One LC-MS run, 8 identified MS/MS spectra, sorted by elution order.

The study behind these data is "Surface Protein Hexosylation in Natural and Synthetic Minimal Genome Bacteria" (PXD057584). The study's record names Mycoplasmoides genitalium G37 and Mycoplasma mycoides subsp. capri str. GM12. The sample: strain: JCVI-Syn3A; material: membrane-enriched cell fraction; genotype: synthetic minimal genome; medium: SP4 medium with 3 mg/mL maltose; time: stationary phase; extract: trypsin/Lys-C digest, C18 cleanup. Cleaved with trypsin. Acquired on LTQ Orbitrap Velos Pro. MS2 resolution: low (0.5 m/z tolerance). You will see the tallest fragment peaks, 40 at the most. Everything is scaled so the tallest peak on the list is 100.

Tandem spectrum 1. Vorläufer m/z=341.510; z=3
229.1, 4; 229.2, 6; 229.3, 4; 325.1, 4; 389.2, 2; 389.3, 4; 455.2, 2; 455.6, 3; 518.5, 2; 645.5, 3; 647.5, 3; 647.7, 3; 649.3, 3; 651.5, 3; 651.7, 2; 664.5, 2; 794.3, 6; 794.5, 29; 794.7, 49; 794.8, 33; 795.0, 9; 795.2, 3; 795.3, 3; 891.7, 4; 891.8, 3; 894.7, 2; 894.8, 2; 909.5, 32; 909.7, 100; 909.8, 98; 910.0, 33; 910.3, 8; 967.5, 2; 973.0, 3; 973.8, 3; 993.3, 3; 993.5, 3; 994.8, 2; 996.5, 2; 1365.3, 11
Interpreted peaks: 389.3 y3+, 518.5 y4+, 647.5 y5+, 794.7 y6+, 909.7 y7+, 455.6 y7++, 229.2 b2+
Call: IDFEENKK - fairly confident

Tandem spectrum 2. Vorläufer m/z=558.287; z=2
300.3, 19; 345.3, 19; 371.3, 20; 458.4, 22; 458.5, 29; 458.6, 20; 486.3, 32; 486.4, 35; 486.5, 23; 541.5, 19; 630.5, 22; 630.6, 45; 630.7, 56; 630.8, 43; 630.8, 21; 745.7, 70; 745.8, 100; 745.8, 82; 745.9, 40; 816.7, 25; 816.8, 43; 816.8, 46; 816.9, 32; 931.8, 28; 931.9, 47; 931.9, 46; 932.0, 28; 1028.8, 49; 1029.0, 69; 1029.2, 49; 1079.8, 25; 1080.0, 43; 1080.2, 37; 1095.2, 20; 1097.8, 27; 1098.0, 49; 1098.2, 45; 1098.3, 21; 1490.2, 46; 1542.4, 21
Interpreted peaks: 345.3 y3+, 458.5 y4+, 630.7 y6+, 745.8 y7+, 816.8 y8+, 931.9 y9+, 1029.0 y10+, 300.3 b3+, 371.3 b4+, 486.4 b5+, 541.5 y5-H2O+
Call: SPDADATLVAR - confident

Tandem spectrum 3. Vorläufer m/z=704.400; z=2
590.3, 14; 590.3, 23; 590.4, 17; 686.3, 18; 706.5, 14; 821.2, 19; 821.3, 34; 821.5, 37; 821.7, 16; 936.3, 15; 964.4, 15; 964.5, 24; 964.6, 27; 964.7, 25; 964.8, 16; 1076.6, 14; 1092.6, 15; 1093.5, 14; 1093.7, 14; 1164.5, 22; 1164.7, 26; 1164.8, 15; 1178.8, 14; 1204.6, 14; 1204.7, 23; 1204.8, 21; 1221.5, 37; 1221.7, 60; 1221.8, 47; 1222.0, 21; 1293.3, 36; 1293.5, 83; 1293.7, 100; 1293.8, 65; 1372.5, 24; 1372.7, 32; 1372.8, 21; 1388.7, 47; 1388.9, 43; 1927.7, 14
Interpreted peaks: 964.6 y9+, 1221.7 y11+, 1204.7 b11+, 1076.6 y10-NH3+
Call: ADKEGNIHLIIGK - fairly confident

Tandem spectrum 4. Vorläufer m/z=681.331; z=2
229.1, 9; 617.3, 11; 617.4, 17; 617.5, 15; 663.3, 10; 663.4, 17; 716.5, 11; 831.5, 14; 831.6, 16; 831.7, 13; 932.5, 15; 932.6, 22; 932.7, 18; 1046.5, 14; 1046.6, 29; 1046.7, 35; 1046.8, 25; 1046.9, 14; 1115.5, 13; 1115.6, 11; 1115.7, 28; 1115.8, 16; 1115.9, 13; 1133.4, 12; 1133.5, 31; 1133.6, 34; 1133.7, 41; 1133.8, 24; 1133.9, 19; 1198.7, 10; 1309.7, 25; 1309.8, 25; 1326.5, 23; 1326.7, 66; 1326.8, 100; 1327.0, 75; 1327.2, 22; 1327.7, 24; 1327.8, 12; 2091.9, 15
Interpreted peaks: 617.4 y5+, 716.5 y6+, 831.6 y7+, 932.6 y8+, 1046.7 y9+, 1133.7 y10+, 229.1 b2+, 1115.7 y10-H2O+, 1198.7 b11-NH3+
Call: NNSNTDVDELLK - fairly confident

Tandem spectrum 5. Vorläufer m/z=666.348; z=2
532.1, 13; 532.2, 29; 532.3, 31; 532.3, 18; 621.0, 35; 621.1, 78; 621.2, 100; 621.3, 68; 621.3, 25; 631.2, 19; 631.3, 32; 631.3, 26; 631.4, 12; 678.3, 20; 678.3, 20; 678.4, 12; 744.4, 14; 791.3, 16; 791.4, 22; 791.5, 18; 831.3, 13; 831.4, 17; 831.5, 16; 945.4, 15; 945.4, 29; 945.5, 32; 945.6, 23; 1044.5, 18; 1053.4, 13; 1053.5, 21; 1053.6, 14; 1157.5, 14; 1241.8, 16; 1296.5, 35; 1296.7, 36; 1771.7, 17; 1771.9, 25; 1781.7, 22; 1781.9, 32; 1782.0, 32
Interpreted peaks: 532.3 y4+, 631.3 y5+, 744.4 y6+, 831.4 y7+, 945.5 y8+, 1044.5 y9+, 1157.5 y10+ or b11+
Call: SSLVNSLVNENR - fairly confident

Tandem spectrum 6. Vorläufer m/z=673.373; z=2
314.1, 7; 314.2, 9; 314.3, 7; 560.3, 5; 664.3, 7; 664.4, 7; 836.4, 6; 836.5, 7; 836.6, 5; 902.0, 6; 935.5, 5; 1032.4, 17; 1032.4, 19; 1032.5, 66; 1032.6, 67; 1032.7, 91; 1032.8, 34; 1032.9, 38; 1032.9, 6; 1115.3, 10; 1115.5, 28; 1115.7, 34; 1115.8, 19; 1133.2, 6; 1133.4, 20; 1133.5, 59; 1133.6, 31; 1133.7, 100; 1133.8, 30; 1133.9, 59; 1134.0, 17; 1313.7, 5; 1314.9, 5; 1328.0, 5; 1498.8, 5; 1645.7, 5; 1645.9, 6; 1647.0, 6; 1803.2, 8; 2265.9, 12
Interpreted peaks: 560.3 y5+, 836.5 y7+, 935.5 y8+, 1032.7 y9+, 1133.7 y10+, 314.2 b3+, 1115.5 y10-H2O+, 664.3 p-H2O++
Call: VITPVFEGLNEK - fairly confident

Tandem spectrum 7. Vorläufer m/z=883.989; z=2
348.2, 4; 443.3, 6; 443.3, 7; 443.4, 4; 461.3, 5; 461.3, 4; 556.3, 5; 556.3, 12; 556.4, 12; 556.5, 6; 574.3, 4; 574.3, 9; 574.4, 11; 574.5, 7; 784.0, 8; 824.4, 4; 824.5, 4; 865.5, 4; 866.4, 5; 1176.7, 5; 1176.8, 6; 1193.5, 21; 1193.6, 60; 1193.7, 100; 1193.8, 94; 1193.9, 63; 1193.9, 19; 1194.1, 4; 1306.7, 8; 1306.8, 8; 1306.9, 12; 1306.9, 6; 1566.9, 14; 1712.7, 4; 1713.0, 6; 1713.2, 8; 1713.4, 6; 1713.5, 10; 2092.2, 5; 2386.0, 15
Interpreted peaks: 1193.7 y11+, 1306.9 y12+, 1566.9 y14+, 784.0 y14++, 348.2 b3+, 461.3 b4+, 574.4 b5+, 1176.8 y11-NH3+, 824.4 y15-H2O++, 443.3 b4-H2O+, 556.4 b5-H2O+
Call: TVFLLPNSSNVYLTAK - fairly confident

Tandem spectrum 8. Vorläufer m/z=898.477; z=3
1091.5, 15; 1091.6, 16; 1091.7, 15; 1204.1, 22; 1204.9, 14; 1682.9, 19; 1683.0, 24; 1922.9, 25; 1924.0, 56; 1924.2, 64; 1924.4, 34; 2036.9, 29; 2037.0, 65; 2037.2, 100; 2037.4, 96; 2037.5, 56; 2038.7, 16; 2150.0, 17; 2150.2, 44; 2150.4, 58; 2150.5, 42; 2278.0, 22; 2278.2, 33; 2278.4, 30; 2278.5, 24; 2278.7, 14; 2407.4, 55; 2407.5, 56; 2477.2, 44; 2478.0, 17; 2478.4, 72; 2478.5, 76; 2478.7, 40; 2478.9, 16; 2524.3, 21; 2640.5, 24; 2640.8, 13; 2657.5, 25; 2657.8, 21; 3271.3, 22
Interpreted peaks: 1091.6 y9+, 1683.0 y15+, 1924.2 y17+, 2037.2 y18+, 2150.4 y19+, 2278.2 y20+, 2407.5 y21+, 1204.1 y21++, 2478.5 y22+
Call: NTAEQIIIQYGGSVKPSNIQEYLK - fairly confident